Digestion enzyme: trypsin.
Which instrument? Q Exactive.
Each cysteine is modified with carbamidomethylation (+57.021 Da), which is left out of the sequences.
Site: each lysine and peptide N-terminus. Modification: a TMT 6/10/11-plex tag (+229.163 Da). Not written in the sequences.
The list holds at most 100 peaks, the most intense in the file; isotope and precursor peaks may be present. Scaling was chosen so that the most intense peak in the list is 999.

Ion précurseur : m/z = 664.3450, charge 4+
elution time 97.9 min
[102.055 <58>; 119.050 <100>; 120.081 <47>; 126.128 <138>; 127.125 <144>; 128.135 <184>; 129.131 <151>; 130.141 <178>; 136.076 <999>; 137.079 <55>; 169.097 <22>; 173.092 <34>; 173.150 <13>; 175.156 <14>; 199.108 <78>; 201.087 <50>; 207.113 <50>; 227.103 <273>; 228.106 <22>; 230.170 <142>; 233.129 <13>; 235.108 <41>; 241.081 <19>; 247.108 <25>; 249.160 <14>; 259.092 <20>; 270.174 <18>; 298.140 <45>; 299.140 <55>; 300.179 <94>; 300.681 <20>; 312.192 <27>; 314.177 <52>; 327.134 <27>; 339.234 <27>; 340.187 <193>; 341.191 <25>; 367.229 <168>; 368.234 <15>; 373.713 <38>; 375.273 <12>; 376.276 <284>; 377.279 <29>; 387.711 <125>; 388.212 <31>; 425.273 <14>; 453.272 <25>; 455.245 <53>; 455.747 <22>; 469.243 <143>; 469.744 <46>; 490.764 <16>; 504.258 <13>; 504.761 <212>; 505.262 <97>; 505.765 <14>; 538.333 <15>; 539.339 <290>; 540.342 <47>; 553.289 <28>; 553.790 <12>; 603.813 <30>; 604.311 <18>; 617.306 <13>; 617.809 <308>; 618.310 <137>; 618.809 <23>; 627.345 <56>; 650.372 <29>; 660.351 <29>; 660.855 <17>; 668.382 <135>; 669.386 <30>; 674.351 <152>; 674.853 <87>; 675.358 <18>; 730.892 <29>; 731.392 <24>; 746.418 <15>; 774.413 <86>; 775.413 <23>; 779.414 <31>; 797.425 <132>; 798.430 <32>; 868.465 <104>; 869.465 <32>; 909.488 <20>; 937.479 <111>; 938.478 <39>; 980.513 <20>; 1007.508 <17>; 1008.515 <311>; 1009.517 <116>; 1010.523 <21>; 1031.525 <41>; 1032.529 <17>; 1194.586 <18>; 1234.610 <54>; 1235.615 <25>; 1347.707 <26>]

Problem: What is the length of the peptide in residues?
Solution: Residues: 17.

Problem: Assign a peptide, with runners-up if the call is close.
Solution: HPYFYAPELLYYAEEYK
Assignment confidence: high

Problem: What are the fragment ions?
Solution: immonium Y = 136.08; b6 = 1008.52; b8++ = 617.81; y2 = 539.34; y1 = 376.28; internal-PE = 227.10; b6++ = 504.76; internal-PEL = 340.19; tag reporter = 128.14; tag reporter = 130.14; b1 = 367.23; b9++ = 674.35; tag reporter = 129.13; tag reporter = 127.13; b5++ = 469.24; whole tag = 230.17; tag reporter = 126.13; b8++ 13C = 618.31; y3 = 668.38; y4 = 797.43; b4++ = 387.71; b6 13C = 1009.52; b5 = 937.48; y5 = 868.47; b6++ 13C = 505.26; b9++ 13C = 674.85; b4 = 774.41; internal-PE-CO = 199.11; immonium E = 102.06; b3 = 627.35; immonium Y 13C = 137.08; internal-YY-CO = 299.14; b8 = 1234.61; b3++ = 314.18; internal-AE = 201.09; internal-YA-CO = 207.11; y2 13C = 540.34; immonium F = 120.08; b5++ 13C = 469.74; internal-APE = 298.14; internal-YA = 235.11; y6 = 1031.53; b5 13C = 938.48; internal-AE-CO = 173.09; y5 13C = 869.47; y4 13C = 798.43; y4-H2O = 779.41; b4++ 13C = 388.21; y3 13C = 669.39; b10++ = 730.89; y3-H2O = 650.37; y1 13C = 377.28; b7++ = 553.29; a1 = 339.23; internal-YY = 327.13; b8 13C = 1235.62; internal-PEL 13C = 341.19; internal-PELL = 453.27; b10++ 13C = 731.39; b8++ 13C2 = 618.81; b4 13C = 775.41; internal-PE 13C = 228.11; internal-AP = 169.10; b6 13C2 = 1010.52; a6 = 980.51; a5 = 909.49; internal-EE = 259.09; internal-EE-H2O = 241.08; b9++ 13C2 = 675.36; y7 = 1194.59; y2++ = 270.17; y6 13C = 1032.53; b1 13C = 368.23; a4 = 746.42; b6++ 13C2 = 505.77; b7++ 13C = 553.79

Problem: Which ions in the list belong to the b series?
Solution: b1, b3, b4, b5, b6, b7, b8, b9 and b10.

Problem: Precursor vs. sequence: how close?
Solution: We calculate m/z 664.3450, so the error is 0.0 ppm.

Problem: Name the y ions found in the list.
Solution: y1, y2, y3, y4, y5, y6 and y7.

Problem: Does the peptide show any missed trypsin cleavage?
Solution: Zero missed sites.